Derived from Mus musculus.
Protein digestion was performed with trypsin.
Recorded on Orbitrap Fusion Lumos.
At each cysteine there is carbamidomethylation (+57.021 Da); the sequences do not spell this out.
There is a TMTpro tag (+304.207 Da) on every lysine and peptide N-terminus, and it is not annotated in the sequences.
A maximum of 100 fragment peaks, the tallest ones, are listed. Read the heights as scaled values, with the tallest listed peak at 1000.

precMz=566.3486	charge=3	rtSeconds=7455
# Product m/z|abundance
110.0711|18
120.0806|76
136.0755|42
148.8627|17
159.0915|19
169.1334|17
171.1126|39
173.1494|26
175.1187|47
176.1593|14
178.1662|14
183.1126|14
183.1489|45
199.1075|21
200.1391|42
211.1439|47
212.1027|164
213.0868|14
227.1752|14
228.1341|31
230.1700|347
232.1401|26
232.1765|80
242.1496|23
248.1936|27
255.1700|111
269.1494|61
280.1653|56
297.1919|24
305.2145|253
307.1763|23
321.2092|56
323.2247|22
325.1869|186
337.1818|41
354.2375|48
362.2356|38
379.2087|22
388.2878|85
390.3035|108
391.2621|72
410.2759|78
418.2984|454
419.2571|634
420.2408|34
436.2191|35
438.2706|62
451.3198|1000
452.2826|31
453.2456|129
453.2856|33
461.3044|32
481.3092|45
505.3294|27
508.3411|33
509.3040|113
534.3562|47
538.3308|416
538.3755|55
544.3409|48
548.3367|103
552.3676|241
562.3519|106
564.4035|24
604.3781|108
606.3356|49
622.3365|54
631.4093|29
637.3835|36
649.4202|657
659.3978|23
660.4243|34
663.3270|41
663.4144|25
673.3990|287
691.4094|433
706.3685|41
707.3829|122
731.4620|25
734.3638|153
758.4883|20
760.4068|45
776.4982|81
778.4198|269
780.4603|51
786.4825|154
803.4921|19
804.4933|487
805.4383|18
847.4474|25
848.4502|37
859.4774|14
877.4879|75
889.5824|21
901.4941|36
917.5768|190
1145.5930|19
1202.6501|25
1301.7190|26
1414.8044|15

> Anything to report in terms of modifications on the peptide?
No, there is none to report.

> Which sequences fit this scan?
  LWSLLMPTK	very strong

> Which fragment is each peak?
451.3198 y1 | 649.4202 y3 | 804.4933 b4 | 418.2984 b1 | 691.4094 b3 | 538.3308 y7-H2O^2 | 673.3990 b3-H2O | 305.2145 whole tag | 552.3676 y2 | 917.5768 b5 | 786.4825 b4-H2O | 390.3035 a1 | 604.3781 b2 | 776.4982 a4 | 438.2706 y5-H2O^2 | 780.4603 y4 | 534.3562 y2-H2O | 171.1126 int. PT-CO | 631.4093 y3-H2O | 663.4144 a3 | 199.1075 int. PT | 889.5824 a5 | 159.0915 Imm-W | 227.1752 int. LL

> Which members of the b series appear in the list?
b1, b2, b3, b4 and b5.

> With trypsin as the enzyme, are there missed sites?
Zero.